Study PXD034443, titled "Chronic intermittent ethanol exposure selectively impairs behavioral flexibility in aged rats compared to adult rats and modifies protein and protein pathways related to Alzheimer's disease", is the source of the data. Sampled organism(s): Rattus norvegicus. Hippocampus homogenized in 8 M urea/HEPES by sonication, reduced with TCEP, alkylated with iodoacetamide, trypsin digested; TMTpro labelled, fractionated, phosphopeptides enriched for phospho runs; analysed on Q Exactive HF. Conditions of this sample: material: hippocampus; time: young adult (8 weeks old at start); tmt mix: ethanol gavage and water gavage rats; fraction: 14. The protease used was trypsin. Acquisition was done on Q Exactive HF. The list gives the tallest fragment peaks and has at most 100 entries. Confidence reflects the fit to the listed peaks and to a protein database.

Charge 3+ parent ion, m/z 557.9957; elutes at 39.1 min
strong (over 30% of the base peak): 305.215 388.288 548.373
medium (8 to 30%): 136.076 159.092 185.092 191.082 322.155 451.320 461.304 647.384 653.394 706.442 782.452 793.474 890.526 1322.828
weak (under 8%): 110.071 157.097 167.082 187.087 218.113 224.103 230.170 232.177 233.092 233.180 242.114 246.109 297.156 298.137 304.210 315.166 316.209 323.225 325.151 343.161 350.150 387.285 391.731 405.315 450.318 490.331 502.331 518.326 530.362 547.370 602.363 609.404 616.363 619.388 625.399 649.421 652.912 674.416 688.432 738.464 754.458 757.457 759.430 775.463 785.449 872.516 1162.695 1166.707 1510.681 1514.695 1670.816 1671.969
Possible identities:
  YWK[TMTpro]PSGTPK[TMTpro]: almost certain, 99%
Theoretical neutral mass: 1670.9641 Da
Precursor mass error: +0.7 ppm
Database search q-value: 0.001
Protein's organism: Rattus norvegicus
Observed mass: 1670.965 Da
Residues the ladder does not order: Y1-W2
Interpreted peaks:
  136.076 imm Y
  157.097 internal PS-CO
  159.092 imm W
  167.082 internal PS-H2O
  185.092 internal PS
  224.103 internal PSG-H2O
  242.114 internal PSG
  246.109 internal SGT
  305.215 tag ion
  316.209 y3-H2O²⁺
  322.155 a2
  343.161 internal PSGT
  350.150 b2
  391.731 b3²⁺
  451.320 y1
  530.362 y2-H2O
  548.373 y2
  619.388 internal WK[TMTpro]
  649.421 y3
  652.912 y7-H2O²⁺
  674.416 internal K[TMTpro]PSG
  688.432 y4-H2O
  706.442 y4
  754.458 a3
  775.463 y5-H2O
  782.452 b3
  793.474 y5
  872.516 y6-H2O
  890.526 y6
  1322.828 y7
  1671.969 parent